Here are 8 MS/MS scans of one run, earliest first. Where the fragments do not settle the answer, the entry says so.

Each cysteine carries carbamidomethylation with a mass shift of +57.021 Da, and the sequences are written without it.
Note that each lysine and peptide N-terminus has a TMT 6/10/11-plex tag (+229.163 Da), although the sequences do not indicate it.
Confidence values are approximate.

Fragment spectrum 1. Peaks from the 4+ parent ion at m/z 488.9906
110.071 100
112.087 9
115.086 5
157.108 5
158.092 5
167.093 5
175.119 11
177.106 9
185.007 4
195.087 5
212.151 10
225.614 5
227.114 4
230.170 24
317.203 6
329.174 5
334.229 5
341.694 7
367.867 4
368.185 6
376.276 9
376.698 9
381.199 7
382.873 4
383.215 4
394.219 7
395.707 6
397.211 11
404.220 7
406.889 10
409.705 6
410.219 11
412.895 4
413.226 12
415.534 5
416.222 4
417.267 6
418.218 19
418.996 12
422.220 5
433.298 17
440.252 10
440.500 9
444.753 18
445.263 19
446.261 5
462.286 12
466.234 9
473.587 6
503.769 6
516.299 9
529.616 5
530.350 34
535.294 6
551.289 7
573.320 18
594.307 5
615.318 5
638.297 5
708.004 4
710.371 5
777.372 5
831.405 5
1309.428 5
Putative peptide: SQAGHTLHHQES(ph)RR [0.95]; else SQAGHT(ph)LHHQESRR [0.05]
These differ only in where the modification sits.
Annotation, taking the likeliest candidate:
175.119 → y1
317.203 → b1
445.263 → b2
516.299 → b3
573.320 → b4
157.108 → y1-H2O
158.092 → y1-NH3
329.174 → y5-H3PO4 2+
466.234 → y7-H3PO4 2+
397.211 → b6-H2O 2+
417.267 → a2
110.071 → H immonium
112.087 → R-NH3 immonium
230.170 → whole tag

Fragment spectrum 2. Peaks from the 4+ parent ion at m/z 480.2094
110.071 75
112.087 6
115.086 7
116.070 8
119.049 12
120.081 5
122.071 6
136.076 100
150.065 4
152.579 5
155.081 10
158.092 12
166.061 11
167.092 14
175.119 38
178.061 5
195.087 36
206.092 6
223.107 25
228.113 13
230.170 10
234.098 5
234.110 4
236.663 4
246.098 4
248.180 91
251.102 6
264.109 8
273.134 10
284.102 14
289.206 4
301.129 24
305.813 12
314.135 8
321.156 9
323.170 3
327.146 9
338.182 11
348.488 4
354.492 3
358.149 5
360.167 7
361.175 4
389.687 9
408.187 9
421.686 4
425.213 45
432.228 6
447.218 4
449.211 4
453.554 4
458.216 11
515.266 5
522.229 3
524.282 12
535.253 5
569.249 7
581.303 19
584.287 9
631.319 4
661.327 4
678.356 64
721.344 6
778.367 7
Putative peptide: Y(ph)HGHSM(ox)SDPGVSYR [0.30]; else YHGHS(ph)M(ox)SDPGVSYR [0.30]; else YHGHSM(ox)S(ph)DPGVSYR [0.30]
These differ only in where the modification sits.
Annotation, taking the likeliest candidate:
175.119 → y1
338.182 → y2
425.213 → y3
524.282 → y4
581.303 → y5
678.356 → y6
158.092 → y1-NH3
321.156 → y2-NH3
408.187 → y3-NH3
661.327 → y6-NH3
155.081 → internal PG
167.092 → internal HG-CO
195.087 → internal HG
223.107 → internal SY-CO
251.102 → internal SY
110.071 → H immonium
112.087 → R-NH3 immonium
136.076 → Y immonium
230.170 → whole tag

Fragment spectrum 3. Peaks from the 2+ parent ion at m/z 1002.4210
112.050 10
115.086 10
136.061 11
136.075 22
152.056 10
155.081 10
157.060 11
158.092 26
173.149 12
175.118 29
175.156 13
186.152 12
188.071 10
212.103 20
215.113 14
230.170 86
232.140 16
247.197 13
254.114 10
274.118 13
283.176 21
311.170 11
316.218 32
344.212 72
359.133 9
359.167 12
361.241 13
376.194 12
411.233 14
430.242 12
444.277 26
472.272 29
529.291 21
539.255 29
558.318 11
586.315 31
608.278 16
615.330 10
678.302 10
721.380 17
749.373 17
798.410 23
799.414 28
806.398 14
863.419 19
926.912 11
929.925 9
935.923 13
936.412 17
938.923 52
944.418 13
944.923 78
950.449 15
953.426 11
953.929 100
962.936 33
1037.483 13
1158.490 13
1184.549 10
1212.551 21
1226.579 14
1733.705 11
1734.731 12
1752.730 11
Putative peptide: NQGGYGGSSSSSS(ph)YGSGR [0.65]; else NQGGYGGSSSS(ph)SSYGSGR [0.10]; else NQGGYGGSSSSS(ph)SYGSGR [0.10]; else NQGGYGGSSS(ph)SSSYGSGR [0.10]
These differ only in where the modification sits.
Annotation, taking the likeliest candidate:
175.118 → y1
232.140 → y2
376.194 → y4
539.255 → y5
344.212 → b1
472.272 → b2
529.291 → b3
586.315 → b4
749.373 → b5
806.398 → b6
863.419 → b7
950.449 → b8
1037.483 → b9
158.092 → y1-NH3
215.113 → y2-NH3
359.167 → y4-NH3
608.278 → y6-H3PO4
316.218 → a1
444.277 → a2
558.318 → a4
721.380 → a5
953.426 → precursor-H3PO4 2+
136.075 → Y immonium
230.170 → whole tag

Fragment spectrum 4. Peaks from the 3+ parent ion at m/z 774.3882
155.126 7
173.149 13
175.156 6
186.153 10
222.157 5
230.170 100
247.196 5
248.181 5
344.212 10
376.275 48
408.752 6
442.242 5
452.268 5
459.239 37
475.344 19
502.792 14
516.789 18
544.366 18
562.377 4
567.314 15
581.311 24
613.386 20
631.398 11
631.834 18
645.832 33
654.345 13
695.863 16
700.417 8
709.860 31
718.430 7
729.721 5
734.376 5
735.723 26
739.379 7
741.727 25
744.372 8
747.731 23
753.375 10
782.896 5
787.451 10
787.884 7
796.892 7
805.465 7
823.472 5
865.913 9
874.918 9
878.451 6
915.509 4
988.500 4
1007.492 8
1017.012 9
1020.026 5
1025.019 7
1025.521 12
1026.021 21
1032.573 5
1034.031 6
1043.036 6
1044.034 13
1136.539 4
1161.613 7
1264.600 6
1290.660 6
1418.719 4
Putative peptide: NDKSEEEQSSS(ph)SVK [0.50]; else NDKSEEEQSSSS(ph)VK [0.40]; else NDKSEEEQSS(ph)SSVK [0.05]
These differ only in where the modification sits.
Annotation, taking the likeliest candidate:
376.275 → y1
475.344 → y2
562.377 → y3
344.212 → b1
459.239 → b2
408.752 → b3 2+
452.268 → b4 2+
1032.573 → b5
516.789 → b5 2+
1161.613 → b6
581.311 → b6 2+
1290.660 → b7
645.832 → b7 2+
1418.719 → b8
709.860 → b8 2+
753.375 → b9 2+
796.892 → b10 2+
544.366 → y3-H2O
631.398 → y4-H3PO4
718.430 → y5-H3PO4
805.465 → y6-H3PO4
744.372 → b9-H2O 2+
787.884 → b10-H2O 2+
874.918 → b12-H3PO4 2+
741.727 → precursor-H3PO4 3+
230.170 → whole tag

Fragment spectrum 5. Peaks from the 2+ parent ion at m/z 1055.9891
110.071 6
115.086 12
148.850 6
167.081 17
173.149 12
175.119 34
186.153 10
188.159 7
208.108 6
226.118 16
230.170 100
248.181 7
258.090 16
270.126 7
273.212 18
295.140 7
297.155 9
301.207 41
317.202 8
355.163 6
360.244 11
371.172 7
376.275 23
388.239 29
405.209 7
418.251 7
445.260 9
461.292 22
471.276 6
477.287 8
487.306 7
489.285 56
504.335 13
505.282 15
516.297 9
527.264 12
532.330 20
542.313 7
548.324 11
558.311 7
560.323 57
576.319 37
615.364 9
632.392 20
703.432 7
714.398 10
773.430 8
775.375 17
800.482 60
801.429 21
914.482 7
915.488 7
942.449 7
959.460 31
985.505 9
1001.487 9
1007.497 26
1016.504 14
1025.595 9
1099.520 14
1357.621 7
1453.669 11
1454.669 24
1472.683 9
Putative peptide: ASTAPGAEAS(ph)PSPCITER [0.98]
Annotation:
175.119 → y1
405.209 → y3
775.375 → y6
959.460 → y8
301.207 → b1
388.239 → b2
489.285 → b3
560.323 → b4
714.398 → b6
914.482 → b8
985.505 → b9
1099.520 → y10-H3PO4
1453.669 → y14-H3PO4
471.276 → b3-H2O
542.313 → b4-H2O
273.212 → a1
360.244 → a2
461.292 → a3
532.330 → a4
226.118 → internal APG
297.155 → internal APGA
355.163 → internal PGAE
371.172 → internal PCI
230.170 → whole tag
915.488 → b8 isotope

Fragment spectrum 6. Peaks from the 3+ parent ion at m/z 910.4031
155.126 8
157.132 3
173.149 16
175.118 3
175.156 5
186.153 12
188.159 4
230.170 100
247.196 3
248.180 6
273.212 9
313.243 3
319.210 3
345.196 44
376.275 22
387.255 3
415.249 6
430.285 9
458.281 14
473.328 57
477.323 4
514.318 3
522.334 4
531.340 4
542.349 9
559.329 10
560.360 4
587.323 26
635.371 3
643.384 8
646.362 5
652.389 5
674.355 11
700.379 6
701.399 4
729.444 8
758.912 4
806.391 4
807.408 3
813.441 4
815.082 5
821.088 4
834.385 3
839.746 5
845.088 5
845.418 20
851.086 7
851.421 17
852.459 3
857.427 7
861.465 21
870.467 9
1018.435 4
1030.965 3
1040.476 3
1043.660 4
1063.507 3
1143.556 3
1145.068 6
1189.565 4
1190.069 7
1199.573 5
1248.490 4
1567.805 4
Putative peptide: DLESCS(ph)DDDNQGS(ph)KSPK [0.80]; else DLESCS(ph)DDDNQGSKS(ph)PK [0.20]
These differ only in where the modification sits.
Annotation, taking the likeliest candidate:
376.275 → y1
473.328 → y2
560.360 → y3
345.196 → b1
458.281 → b2
587.323 → b3
674.355 → b4
834.385 → b5
542.349 → y3-H2O
1043.660 → y6-H3PO4
522.334 → y6-H3PO4 2+
643.384 → y8-H3PO4 2+
1018.435 → b7-H3PO4
1248.490 → b9-H3PO4
430.285 → a2
559.329 → a3
646.362 → a4
806.391 → a5
230.170 → whole tag

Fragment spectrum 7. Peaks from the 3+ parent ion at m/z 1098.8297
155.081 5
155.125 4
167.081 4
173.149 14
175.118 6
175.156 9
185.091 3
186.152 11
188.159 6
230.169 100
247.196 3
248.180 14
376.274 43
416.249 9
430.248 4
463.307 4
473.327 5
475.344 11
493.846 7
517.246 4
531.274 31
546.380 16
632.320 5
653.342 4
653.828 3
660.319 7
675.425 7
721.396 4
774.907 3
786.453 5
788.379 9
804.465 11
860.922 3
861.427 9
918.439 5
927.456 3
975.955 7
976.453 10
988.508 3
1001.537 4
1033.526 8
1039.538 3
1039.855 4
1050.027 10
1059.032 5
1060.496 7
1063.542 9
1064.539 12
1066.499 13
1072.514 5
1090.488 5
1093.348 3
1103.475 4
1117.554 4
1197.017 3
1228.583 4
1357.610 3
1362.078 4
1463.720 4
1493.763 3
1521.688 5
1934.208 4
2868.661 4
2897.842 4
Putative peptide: WDEQTSNTKGDDDEES(ph)DEEAVK [0.99]
Annotation:
376.274 → y1
475.344 → y2
546.380 → y3
675.425 → y4
804.465 → y5
416.249 → b1
531.274 → b2
660.319 → b3
788.379 → b4
976.453 → b6
1090.488 → b7
774.907 → b9 2+
860.922 → b11 2+
918.439 → b12 2+
975.955 → b13 2+
786.453 → y5-H2O
988.508 → y7-H3PO4
1117.554 → y8-H3PO4
1197.017 → b17-H3PO4 2+
632.320 → a3
230.169 → whole tag

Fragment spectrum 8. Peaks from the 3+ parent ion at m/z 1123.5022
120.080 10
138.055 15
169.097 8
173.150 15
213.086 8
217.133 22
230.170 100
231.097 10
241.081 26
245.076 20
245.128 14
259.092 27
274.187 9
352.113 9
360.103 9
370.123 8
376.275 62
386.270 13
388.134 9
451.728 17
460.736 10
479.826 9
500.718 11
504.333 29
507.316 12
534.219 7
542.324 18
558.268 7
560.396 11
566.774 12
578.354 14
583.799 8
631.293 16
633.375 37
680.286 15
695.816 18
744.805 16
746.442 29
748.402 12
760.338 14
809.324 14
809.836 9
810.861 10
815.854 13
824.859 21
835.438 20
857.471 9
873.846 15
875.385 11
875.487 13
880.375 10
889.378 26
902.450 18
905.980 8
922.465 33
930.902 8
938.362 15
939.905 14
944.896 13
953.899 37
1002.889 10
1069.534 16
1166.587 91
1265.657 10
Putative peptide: RSS(ph)TSGDTEEEEEEEVVPFSSDEQK [0.35]; else RSSTS(ph)GDTEEEEEEEVVPFSSDEQK [0.25]; else RS(ph)STSGDTEEEEEEEVVPFSSDEQK [0.20]; else RSST(ph)SGDTEEEEEEEVVPFSSDEQK [0.15]
These differ only in where the modification sits.
Annotation, taking the likeliest candidate:
376.275 → y1
504.333 → y2
633.375 → y3
748.402 → y4
835.438 → y5
922.465 → y6
1069.534 → y7
1166.587 → y8
583.799 → y8 2+
1265.657 → y9
386.270 → b1
500.718 → b7 2+
680.286 → b10 2+
744.805 → b11 2+
809.324 → b12 2+
873.846 → b13 2+
938.362 → b14 2+
1002.889 → b15 2+
542.324 → b3-H3PO4
902.450 → b7-H3PO4
451.728 → b7-H3PO4 2+
566.774 → b9-H3PO4 2+
631.293 → b10-H3PO4 2+
695.816 → b11-H3PO4 2+
760.338 → b12-H3PO4 2+
824.859 → b13-H3PO4 2+
889.378 → b14-H3PO4 2+
953.899 → b15-H3PO4 2+
213.086 → internal TE-H2O
217.133 → internal PF-CO
231.097 → internal TE
241.081 → internal EE-H2O
245.076 → internal DE
245.128 → internal PF
259.092 → internal EE
370.123 → internal EEE-H2O
388.134 → internal EEE
534.219 → internal PFSSD
120.080 → F immonium
230.170 → whole tag

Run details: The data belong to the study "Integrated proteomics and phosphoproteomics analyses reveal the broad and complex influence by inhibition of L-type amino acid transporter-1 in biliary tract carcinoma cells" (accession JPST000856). In terms of species, the sample is from Homo sapiens. Recorded for this sample: strain: HuCCT1; material: biliary tract cancer cells; extract: IMAC phosphopeptide enrichment. Peptides were generated by digestion with trypsin. Which instrument? Q Exactive.